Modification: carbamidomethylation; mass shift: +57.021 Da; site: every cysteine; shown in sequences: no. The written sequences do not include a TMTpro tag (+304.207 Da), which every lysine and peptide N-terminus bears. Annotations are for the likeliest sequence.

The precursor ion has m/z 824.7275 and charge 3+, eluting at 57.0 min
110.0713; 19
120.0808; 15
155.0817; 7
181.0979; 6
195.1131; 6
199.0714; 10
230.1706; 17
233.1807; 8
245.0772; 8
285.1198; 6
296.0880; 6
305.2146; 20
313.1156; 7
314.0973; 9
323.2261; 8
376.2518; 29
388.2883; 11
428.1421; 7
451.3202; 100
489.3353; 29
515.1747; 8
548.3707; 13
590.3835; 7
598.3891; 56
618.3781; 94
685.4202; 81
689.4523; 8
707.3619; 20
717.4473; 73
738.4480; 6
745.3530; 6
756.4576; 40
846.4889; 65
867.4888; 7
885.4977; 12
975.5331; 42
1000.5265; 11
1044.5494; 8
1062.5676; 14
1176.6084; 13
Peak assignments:
120.0808  immonium F
245.0772  ED internal
305.2146  tag ion
376.2518  b1
451.3202  y1
489.3353  b2
590.3835  a3
598.3891  y2
618.3781  b3
685.4202  y3
689.4523  a4
717.4473  b4
738.4480  y4-H2O
756.4576  y4
846.4889  b5
867.4888  y5-H2O
885.4977  y5
975.5331  b6
1000.5265  y6
1044.5494  b7-H2O
1062.5676  b7
1176.6084  b8
What it could be:
#1 ALEVEESNS(ph)EDEASFK [0.99]
Modified residues: phosphorylation on S9 | Calculated mass: 2471.1602 Da | Precursor error: +0.2 ppm | Share of listed intensity explained: 81% | Backbone bonds with an ion: 14 of 15 | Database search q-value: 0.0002 | Taxon: Homo sapiens | Stretches of unproven order: S9-E10

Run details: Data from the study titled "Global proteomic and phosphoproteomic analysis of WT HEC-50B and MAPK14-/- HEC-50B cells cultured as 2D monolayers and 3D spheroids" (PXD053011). Biological source: Homo sapiens. Conditions of this sample: strain: HEC-50B; material: cells; time: 12 days culture; extract: phosphopeptides (Fe-NTA enrichment); mixed conditions: wild type and MAPK14 knockout, 2D monolayer and 3D spheroid; fraction: 4. Cleavage enzyme: trypsin. Acquired on Orbitrap Exploris 480 with HCD.